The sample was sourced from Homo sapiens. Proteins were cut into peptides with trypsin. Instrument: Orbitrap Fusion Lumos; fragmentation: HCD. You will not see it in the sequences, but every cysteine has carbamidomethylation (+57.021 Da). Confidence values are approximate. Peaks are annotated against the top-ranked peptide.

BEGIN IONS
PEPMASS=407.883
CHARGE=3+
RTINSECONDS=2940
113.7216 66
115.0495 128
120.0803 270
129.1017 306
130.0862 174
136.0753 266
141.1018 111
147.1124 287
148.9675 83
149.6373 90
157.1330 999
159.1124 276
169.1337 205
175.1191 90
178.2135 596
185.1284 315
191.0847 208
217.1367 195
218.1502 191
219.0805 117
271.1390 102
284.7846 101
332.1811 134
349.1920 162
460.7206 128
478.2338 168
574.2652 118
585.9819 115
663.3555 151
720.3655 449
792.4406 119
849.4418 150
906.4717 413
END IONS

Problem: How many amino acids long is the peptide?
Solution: Residues: 10.

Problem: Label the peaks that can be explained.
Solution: 147.1124 -> y1, 218.1502 -> y2, 349.1920 -> y3, 478.2338 -> y4, 720.3655 -> y5, 906.4717 -> y7, 185.1284 -> b2, 129.1017 -> y1-H2O, 130.0862 -> y1-NH3, 157.1330 -> a2, 191.0847 -> internal MS-CO, 219.0805 -> internal MS, 574.2652 -> internal K(+114.04)EMA

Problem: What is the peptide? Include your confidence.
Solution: ALMSVK(+114.04)EMAK, probability 0.99

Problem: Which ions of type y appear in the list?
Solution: y1, y2, y3, y4, y5 and y7.

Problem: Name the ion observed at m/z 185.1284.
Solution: The peak at m/z 185.1284 is assigned to b2, which represents the first 2 residues (AL), charge 1+.

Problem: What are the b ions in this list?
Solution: b2.

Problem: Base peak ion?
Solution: The m/z 157.1330 peak is a2, meaning the first 2 residues (AL), charge 1+, minus CO.